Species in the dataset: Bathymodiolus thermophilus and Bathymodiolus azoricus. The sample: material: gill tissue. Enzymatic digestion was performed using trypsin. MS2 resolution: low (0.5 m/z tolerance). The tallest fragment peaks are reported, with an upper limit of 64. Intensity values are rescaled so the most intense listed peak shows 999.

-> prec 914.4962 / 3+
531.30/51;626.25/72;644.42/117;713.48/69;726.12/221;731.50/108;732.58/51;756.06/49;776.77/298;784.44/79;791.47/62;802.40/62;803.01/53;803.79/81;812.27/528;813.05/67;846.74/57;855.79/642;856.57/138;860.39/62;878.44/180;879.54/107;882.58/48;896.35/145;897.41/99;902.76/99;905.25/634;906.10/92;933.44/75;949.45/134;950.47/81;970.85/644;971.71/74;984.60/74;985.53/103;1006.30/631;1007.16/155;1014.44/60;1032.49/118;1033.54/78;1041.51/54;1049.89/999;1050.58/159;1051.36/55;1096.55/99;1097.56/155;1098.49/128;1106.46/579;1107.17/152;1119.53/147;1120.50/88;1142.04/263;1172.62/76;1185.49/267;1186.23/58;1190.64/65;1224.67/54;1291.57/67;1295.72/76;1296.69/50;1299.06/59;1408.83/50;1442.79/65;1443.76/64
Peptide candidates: {"GDAESALSAMVSATPILSKPALANLSVK": "90%"}
Calculated monoisotopic mass: 2740.4681 Da
Bond coverage: 11 of 27
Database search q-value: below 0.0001
Measured neutral mass: 2740.467 Da
Labelled peaks: 531.30 -> b6, 626.25 -> b7-H2O, 644.42 -> b7, 713.48 -> b8-H2O, 726.12 -> y14(2+), 731.50 -> b8, 732.58 -> b8 13C, 776.77 -> y15(2+), 784.44 -> b9-H2O, 802.40 -> b9, 812.27 -> y16(2+), 855.79 -> y17(2+), 905.25 -> y18(2+), 933.44 -> b10, 970.85 -> y19(2+), 1006.30 -> y20(2+), 1014.44 -> b11-H2O, 1032.49 -> b11, 1033.54 -> b11 13C, 1049.89 -> y21(2+), 1106.46 -> y22(2+), 1119.53 -> b12, 1120.50 -> b12 13C, 1142.04 -> y23(2+), 1172.62 -> b13-H2O, 1185.49 -> y24(2+), 1190.64 -> b13, 1291.57 -> b14